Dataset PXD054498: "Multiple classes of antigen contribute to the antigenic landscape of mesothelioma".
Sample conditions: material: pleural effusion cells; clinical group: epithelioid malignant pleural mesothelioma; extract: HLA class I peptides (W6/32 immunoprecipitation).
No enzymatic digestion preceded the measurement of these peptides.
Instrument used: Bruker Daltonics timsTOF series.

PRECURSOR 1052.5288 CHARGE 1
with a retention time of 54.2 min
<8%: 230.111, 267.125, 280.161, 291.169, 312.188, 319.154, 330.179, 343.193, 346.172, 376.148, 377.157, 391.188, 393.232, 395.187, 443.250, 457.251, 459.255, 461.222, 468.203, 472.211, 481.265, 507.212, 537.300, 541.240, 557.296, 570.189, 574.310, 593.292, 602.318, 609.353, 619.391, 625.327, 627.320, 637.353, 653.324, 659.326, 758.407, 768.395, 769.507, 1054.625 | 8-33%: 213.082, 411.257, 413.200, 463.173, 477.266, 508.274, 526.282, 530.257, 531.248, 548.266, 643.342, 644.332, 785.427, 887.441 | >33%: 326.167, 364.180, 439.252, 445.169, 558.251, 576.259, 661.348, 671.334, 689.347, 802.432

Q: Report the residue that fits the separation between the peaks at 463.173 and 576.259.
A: Delta = 113.086; match: leucine or isoleucine (L/I) (residue mass 113.084).

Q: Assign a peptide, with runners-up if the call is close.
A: SYPDLLPTF 0.99

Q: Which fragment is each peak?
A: {"213.082": "internal-PD", "267.125": "y2", "312.188": "internal-LPT", "326.167": "internal-PDL", "346.172": "y3-H2O", "364.180": "y3", "376.148": "internal-YPD", "439.252": "internal-PDLL", "445.169": "b4-H2O", "459.255": "y4-H2O", "463.173": "b4", "477.266": "y4", "548.266": "a5", "558.251": "b5-H2O", "576.259": "b5", "637.353": "internal-PDLLPT", "661.348": "a6", "671.334": "b6-H2O", "689.347": "b6", "768.395": "b7-H2O", "802.432": "y7", "887.441": "b8"}

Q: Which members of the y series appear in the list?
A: y2, y3, y4 and y7.

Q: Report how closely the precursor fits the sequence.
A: Using the theoretical m/z of 1052.5299, one obtains an error of -1.0 ppm.

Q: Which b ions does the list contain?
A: b4, b5, b6 and b8.